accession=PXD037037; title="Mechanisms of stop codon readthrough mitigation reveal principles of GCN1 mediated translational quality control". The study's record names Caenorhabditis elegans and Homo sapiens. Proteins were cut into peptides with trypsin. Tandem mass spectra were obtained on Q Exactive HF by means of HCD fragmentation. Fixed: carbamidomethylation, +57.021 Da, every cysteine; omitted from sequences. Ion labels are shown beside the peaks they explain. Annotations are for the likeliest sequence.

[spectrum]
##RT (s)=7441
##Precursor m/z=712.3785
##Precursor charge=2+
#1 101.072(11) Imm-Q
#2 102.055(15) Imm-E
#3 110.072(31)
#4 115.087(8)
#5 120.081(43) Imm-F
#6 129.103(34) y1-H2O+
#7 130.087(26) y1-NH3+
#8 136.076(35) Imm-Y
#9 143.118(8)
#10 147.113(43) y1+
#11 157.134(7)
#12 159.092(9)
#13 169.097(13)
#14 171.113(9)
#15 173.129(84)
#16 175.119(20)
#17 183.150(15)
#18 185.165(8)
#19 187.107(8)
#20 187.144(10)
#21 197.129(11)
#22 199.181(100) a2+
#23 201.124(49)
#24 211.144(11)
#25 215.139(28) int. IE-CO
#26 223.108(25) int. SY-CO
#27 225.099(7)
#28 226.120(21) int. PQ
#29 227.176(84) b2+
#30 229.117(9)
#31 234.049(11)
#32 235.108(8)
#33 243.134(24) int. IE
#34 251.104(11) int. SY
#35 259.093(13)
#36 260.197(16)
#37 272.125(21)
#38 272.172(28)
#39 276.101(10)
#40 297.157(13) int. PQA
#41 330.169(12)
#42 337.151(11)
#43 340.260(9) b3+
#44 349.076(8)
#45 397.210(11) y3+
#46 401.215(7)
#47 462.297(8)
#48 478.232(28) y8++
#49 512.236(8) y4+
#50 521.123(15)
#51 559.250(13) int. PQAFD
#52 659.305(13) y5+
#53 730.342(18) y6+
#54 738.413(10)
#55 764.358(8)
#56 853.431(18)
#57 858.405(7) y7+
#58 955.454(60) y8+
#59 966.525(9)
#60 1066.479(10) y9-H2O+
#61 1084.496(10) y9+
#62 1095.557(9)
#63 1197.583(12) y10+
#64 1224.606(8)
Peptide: LIIEPQAFDSYK (0.99)
PTMs: none
Share of listed intensity explained: 56%
Bonds covered: 9 of 11
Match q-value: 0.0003
From protein: Probable RNA methyltransferase Y17G7B.18 (Y17G7B.18, Q9U2R0)
Organism: Caenorhabditis elegans
Observed mass: 1422.742 Da
Probably co-isolated: SLEEIDFETTLK (2+), giving 201.124 b2+, 260.197 y2+, 330.169 b3+, 462.297 y4+, 853.431 y7+, 1095.557 y9+, 1224.606 y10+